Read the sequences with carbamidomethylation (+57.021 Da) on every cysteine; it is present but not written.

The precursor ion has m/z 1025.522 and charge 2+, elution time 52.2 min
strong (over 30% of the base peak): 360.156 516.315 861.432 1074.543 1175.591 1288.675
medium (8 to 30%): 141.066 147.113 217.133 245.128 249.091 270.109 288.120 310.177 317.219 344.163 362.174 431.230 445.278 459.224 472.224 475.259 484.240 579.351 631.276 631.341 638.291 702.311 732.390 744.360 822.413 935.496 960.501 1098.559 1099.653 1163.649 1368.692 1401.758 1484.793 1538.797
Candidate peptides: no peptide assigned
Neutral mass: 2049.029 Da

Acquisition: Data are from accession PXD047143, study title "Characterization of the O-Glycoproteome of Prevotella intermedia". Sample: Prevotella intermedia ATCC 25611 = DSM 20706. Sample conditions: strain: ATCC 25611. Digestion of the proteins employed trypsin. The instrument was Orbitrap Fusion Lumos.